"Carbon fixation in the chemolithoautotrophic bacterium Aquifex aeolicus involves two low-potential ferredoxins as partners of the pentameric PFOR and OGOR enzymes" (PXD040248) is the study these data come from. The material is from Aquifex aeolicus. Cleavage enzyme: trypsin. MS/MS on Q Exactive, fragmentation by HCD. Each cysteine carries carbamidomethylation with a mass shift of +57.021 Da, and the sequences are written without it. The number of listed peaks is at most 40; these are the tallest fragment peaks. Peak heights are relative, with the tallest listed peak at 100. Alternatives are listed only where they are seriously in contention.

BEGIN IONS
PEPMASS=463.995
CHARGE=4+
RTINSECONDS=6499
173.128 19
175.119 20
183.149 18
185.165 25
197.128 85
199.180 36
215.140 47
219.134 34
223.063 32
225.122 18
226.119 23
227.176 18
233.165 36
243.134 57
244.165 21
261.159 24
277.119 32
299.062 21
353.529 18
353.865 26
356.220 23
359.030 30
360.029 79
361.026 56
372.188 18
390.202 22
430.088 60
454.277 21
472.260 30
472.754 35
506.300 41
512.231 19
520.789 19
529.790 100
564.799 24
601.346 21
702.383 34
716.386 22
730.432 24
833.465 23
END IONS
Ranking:
1) IELFEYPQELHHGIK 0.90
Calculated mass: 1851.9519 Da
Intensity explained: 31%
Bonds covered: 5 of 14
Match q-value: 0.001
From protein: PilZ domain-containing protein (aq_1687, O67595)
Location: 444-458
Species: Aquifex aeolicus
Precursor neutral mass: 1851.951 Da
Residues the ladder does not order: I1-E2, F4-Y6, P7-Q8, E9-H11, H12-K15
Matched peaks: {"454.277": "y4", "833.465": "y7", "529.790": "y9²⁺", "353.529": "y9³⁺", "243.134": "b2", "356.220": "b3", "472.260": "y8-H2O²⁺", "472.754": "y8-NH3²⁺", "520.789": "y9-H2O²⁺", "225.122": "b2-H2O", "215.140": "a2", "390.202": "internal-ELF"}